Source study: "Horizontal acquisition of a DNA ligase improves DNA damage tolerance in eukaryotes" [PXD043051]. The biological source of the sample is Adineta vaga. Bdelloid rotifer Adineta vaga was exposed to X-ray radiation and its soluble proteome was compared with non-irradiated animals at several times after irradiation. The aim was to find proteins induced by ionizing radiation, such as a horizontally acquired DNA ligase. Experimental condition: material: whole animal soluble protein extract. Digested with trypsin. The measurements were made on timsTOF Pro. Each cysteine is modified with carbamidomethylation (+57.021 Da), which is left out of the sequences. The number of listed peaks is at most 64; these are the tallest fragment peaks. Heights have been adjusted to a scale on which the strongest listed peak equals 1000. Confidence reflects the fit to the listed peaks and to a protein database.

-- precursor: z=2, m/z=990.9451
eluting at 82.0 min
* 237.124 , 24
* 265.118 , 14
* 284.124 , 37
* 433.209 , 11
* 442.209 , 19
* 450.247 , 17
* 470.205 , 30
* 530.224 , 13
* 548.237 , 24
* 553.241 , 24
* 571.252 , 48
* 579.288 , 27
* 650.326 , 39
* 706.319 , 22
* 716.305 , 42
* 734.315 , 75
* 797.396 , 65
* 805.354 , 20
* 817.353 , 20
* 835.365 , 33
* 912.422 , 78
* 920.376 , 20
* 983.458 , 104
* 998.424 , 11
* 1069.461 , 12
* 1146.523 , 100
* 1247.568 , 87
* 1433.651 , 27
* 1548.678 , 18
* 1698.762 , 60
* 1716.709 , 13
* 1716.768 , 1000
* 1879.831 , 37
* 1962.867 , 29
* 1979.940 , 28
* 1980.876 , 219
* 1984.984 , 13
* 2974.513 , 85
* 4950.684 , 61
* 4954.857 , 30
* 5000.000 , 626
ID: TYPADWTYADFAEQFR (0.99)
Modifications: none; Formula: C93H121N21O28; Calculated monoisotopic mass: 1979.8690 Da; Precursor mass error: +3.4 ppm; Matched intensity: 70%; Backbone bonds with an ion: 12 of 15
Peak labels: 237.124: a2 | 265.118: b2 | 284.124: int(PAD) | 433.209: b4 | 450.247: y3 | 470.205: int(PADW) | 530.224: b5-H2O | 548.237: b5 | 571.252: int(PADWT) | 579.288: y4 | 650.326: y5 | 706.319: a6 | 716.305: b6-H2O | 734.315: b6 | 797.396: y6 | 817.353: b7-H2O | 835.365: b7 | 912.422: y7 | 983.458: y8 | 998.424: b8 | 1069.461: b9 | 1146.523: y9 | 1247.568: y10 | 1433.651: y11 | 1548.678: y12 | 1698.762: y14-H2O | 1716.768: y14 | 1879.831: y15 | 1980.876: precursor